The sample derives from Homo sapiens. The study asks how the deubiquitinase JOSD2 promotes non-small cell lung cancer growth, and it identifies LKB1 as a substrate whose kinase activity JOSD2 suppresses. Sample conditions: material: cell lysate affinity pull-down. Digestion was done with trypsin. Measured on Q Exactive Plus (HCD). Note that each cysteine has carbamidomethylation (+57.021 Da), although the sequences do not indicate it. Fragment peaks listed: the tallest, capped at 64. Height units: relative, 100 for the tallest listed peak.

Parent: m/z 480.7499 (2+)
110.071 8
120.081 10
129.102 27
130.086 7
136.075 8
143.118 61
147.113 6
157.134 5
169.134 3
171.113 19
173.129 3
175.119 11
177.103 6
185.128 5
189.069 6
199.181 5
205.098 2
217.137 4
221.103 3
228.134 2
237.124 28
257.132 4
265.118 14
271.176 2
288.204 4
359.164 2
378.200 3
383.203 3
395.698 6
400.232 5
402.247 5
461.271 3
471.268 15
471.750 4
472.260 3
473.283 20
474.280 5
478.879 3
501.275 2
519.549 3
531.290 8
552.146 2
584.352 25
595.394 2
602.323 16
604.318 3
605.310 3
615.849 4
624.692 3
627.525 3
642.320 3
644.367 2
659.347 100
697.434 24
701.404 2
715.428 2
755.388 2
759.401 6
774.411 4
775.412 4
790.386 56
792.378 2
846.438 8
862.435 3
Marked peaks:
m/z 175.119: y1+ +R
m/z 288.204: y2+ +I
m/z 402.247: y3+ +N
m/z 473.283: y4+ +A
m/z 602.323: y5+ +E
m/z 659.347: y6+ +G
m/z 790.386: y7+ +M
m/z 395.698: y7++
m/z 171.113: b2+ +GL
m/z 271.176: y2-NH3+
m/z 642.320: y6-NH3+
m/z 143.118: a2+
m/z 471.750: prec-H2O++
m/z 189.069: internal MG
m/z 228.134: internal NI
Best match: GLMGEANIR - 99%
Modified residues: none | Monoisotopic mass: 959.4859 Da | Share of listed intensity explained: 51% | Bonds covered: 7 of 8 | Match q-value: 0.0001 | From protein: General transcription factor 3C polypeptide 3 (GTF3C3, Q9Y5Q9) | Organism: Homo sapiens | Neutral mass: 959.485 Da | Order not shown by the fragments: G1-L2